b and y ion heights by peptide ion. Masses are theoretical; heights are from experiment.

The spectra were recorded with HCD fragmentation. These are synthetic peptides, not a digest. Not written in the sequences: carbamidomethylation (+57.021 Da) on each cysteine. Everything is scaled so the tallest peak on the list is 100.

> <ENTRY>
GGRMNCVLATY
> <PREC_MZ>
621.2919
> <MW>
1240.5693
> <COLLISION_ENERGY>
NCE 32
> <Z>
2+
283.129 ... 100 = y2+
959.455 ... 98 = b9+
888.418 ... 94 = b8+
775.334 ... 87 = b7+
182.081 ... 80 = y1+
676.265 ... 39 = b6+
388.171 ... 19 = b7++
338.636 ... 17 = b6++
1060.503 ... 14 = b10+
516.235 ... 11 = b5+
444.713 ... 8 = b8++
271.151 ... 6 = b3+
354.166 ... 6 = y3+
530.755 ... 4 = b10++
402.192 ... 3 = b4+
480.231 ... 1 = b9++

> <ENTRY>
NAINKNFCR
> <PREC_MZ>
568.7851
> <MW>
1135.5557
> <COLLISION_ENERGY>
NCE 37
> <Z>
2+
838.399 ... 100 = y6+
186.087 ... 68 = b2+
175.119 ... 60 = y1+
596.261 ... 52 = y4+
724.356 ... 42 = y5+
951.483 ... 40 = y7+
299.171 ... 23 = b3+
482.218 ... 23 = y3+
419.703 ... 13 = y6++
335.150 ... 11 = y2+
511.764 ... 8 = y8++
962.451 ... 7 = b8+

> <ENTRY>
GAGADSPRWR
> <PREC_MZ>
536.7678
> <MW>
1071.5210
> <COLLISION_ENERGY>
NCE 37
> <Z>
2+
351.196 ... 100 = y5++
175.119 ... 26 = y1+
186.087 ... 26 = b3+
129.066 ... 21 = b2+
472.738 ... 10 = y8++
361.198 ... 8 = y2+
508.257 ... 7 = y9++
712.337 ... 6 = b8+
701.384 ... 4 = y5+
257.124 ... 3 = b4+
408.709 ... 3 = y6++
444.228 ... 3 = y7++
614.352 ... 3 = y4+
816.411 ... 3 = y6+
898.417 ... 2 = b9+
944.470 ... 2 = y8+
372.151 ... 1 = b5+

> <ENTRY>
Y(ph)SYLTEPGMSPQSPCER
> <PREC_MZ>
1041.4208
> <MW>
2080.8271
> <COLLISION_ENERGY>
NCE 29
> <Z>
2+
1245.535 ... 100 = y11+
873.388 ... 20 = y7+
494.132 ... 18 = b3+
960.420 ... 15 = y8+
561.245 ... 12 = y4+
607.216 ... 11 = b4+
1475.625 ... 11 = y13+
837.307 ... 8 = b6+
1374.578 ... 4 = y12+
175.119 ... 3 = y1+
648.277 ... 3 = y5+
708.264 ... 3 = b5+
1148.482 ... 3 = y10+
331.069 ... 2 = b2+

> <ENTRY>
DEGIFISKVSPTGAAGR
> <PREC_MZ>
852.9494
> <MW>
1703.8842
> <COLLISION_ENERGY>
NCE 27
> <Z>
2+
1030.564 ... 100 = y11+
716.369 ... 85 = y8+
815.437 ... 74 = y9+
645.862 ... 62 = y13++
302.098 ... 50 = b3+
415.182 ... 49 = b4+
562.251 ... 46 = b5+
795.436 ... 45 = y16++
730.915 ... 40 = y15++
629.337 ... 39 = y7+
1143.648 ... 33 = y12+
943.532 ... 31 = y10+
1290.716 ... 25 = y13+
989.530 ... 24 = b9+
675.335 ... 18 = b6+
572.328 ... 12 = y12++
1076.562 ... 12 = b10+
245.077 ... 9 = b2+
762.367 ... 9 = b7+
515.786 ... 8 = y11++
702.404 ... 7 = y14++
890.462 ... 6 = b8+
175.119 ... 5 = y1+
303.178 ... 5 = y3+
232.140 ... 4 = y2+
472.270 ... 4 = y10++
431.236 ... 3 = y5+
374.215 ... 2 = y4+
1274.663 ... 1 = b12+

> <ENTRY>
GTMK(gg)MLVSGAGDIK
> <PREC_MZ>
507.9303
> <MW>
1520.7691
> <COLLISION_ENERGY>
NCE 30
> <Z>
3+
647.336 ... 100 = y7+
560.304 ... 36 = y6+
776.379 ... 29 = b6+
260.197 ... 23 = y2+
746.404 ... 22 = y8+
503.282 ... 13 = y5+
663.295 ... 13 = b5+
432.245 ... 12 = y4+
147.113 ... 10 = y1+
324.172 ... 6 = y7++
532.255 ... 6 = b4+
859.488 ... 6 = y9+
159.076 ... 5 = b2+
875.448 ... 5 = b7+
990.529 ... 5 = y10+
682.357 ... 4 = y12++
616.837 ... 3 = y11++
373.706 ... 1 = y8++
388.693 ... 1 = b6++

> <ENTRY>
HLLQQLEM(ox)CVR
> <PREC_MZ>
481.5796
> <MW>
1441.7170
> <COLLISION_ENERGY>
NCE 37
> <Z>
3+
251.150 ... 100 = b2+
364.234 ... 59 = b3+
492.293 ... 52 = b4+
434.218 ... 37 = y3+
620.352 ... 36 = b5+
175.119 ... 35 = y1+
710.296 ... 29 = y5+
581.253 ... 28 = y4+
246.650 ... 13 = b4++
274.187 ... 13 = y2+
823.380 ... 5 = y6+
733.436 ... 3 = b6+
310.679 ... 1 = b5++
862.478 ... 1 = b7+

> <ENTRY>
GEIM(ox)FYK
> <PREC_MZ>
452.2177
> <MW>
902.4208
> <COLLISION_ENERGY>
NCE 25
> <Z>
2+
717.364 ... 100 = y5+
604.280 ... 58 = y4+
187.071 ... 50 = b2+
359.186 ... 39 = y5++
457.245 ... 27 = y3+
147.113 ... 23 = y1+
310.176 ... 16 = y2+
300.155 ... 6 = b3+
447.191 ... 4 = b4+
594.259 ... 2 = b5+
757.323 ... 2 = b6+